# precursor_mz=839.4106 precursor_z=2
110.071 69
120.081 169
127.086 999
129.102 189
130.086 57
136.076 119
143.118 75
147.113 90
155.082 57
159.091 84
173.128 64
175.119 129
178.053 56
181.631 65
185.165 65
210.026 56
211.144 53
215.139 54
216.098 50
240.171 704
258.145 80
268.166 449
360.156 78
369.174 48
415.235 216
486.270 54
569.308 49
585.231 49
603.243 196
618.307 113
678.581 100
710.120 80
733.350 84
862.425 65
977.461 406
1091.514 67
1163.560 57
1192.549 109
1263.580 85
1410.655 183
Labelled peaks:
y1	147.113
y5	618.307
y8	977.461
y9	1091.514
y10	1192.549
y11	1263.580
y12	1410.655
b1	155.082
b2	268.166
b3	415.235
b4	486.270
y1-H2O	129.102
y1-NH3	130.086
y2-H2O	258.145
b5-H2O	569.308
a1	127.086
a2	240.171
internal-TN	216.098
internal-PFD	360.156
internal-PFDQD	603.243
F immonium	120.081
Putative IDs:
#1 [Carbamidomethyl]-PLFATNPFDQDVEK 80%

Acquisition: Sample: Mus musculus. The sample: material: keratinocytes; genotype: Cre-inducible TurboID-MAP3K1 transgenic. The proteins had been digested by trypsin. The instrument was Orbitrap Eclipse, and the fragmentation method was HCD.